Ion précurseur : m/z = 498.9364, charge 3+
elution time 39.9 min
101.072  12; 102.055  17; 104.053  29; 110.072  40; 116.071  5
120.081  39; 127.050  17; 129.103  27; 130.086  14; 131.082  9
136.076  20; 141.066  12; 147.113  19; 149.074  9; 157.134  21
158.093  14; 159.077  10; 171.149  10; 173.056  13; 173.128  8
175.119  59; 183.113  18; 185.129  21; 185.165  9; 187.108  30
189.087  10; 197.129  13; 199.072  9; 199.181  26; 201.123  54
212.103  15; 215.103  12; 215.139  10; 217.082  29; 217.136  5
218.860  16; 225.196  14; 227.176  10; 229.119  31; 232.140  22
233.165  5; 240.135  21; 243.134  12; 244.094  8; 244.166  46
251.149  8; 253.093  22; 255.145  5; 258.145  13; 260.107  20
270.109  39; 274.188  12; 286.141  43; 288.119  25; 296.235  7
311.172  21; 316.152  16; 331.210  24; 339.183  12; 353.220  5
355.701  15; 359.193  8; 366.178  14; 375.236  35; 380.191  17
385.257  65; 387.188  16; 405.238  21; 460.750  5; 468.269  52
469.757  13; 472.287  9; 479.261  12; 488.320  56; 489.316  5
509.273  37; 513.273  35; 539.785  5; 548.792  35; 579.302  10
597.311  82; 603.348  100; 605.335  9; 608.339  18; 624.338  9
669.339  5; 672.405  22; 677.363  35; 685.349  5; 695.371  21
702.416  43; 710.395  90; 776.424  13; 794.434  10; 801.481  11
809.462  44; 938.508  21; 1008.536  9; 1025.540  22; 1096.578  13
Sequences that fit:
  GDLLASEVIEHVGR (confidence 0.99)
Modifications: none | Elemental formula: C64H107N19O22 | Mass error: +2.4 ppm | Cleavages seen: 12 of 13 | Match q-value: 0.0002
Interpreted peaks:
imm. E	102.055
imm. H	110.072
y1-NH3	158.093
b2	173.056
y1	175.119
y2	232.140
a3	258.145
internal ASE-H2O	270.109
b3	286.141
internal ASE	288.119
internal SEV	316.152
y3	331.210
y6++	355.701
internal EHV	366.178
internal IEH	380.191
internal ASEV	387.188
y7++	405.238
y8-H2O++	460.750
y4	468.269
y8++	469.757
internal VIEH	479.261
y9++	513.273
y10-H2O++	539.785
y10++	548.792
y5-H2O	579.302
y5	597.311
y11++	605.335
y6	710.395
y7	809.462
y8	938.508
y9	1025.540
y10	1096.578
Likely co-fragmented peptide: VPTPNVSVVDLTVR (3+), giving b2 197.129, y2 274.188, y3 375.236, y4 488.320, b5 509.273, y5 603.348, b6 608.339, b7 695.371, y6 702.416, y7 801.481, b10 1008.536

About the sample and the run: Enzyme used for proteolysis: trypsin. MS instrument: Q Exactive.